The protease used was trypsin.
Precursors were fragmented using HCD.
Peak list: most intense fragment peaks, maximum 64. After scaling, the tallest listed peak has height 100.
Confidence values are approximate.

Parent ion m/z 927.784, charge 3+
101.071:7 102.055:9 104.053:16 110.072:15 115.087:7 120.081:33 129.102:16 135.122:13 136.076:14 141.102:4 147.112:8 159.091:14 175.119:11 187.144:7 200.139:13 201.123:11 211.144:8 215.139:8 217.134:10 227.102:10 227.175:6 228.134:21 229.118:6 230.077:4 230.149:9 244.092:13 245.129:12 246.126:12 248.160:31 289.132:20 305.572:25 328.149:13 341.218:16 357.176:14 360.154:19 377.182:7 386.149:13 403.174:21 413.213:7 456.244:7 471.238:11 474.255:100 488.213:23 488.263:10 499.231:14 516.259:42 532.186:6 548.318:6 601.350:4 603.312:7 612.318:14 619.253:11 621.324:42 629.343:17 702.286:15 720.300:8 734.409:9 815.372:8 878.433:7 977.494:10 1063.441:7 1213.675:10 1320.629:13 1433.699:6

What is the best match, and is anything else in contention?
1. MR[Deamidated]NIIPFDQMTIDDLNEIFPETK	strong

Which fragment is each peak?
- immonium Q, 101.071
- immonium E, 102.055
- immonium M, 104.053
- immonium F, 120.081
- y1-H2O, 129.102
- y1, 147.112
- TI-CO internal, 187.144
- NI-CO internal, 200.139
- IP internal, 211.144
- TI internal, 215.139
- PF-CO internal, 217.134
- PE internal, 227.102
- II internal, 227.175
- NI internal, 228.134
- y4-NH3++, 229.118
- y2-H2O, 230.149
- DQ internal, 244.092
- PF internal, 245.129
- y2, 248.160
- b2, 289.132
- PET internal, 328.149
- NII internal, 341.218
- LNE internal, 357.176
- PFD internal, 360.154
- b3-NH3, 386.149
- b3, 403.174
- y4-H2O, 456.244
- y4, 474.255
- PFDQ internal, 488.213
- a4, 488.263
- b4-NH3, 499.231
- b4, 516.259
- a5, 601.350
- b5-NH3, 612.318
- PFDQM internal, 619.253
- y5, 621.324
- b5, 629.343
- PFDQMT internal, 720.300
- y6, 734.409
- y8, 977.494
- y11, 1320.629

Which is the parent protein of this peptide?
ATP synthase peripheral stalk subunit d, mitochondrial (Atp5pd, Q9DCX2), residues 122 to 144.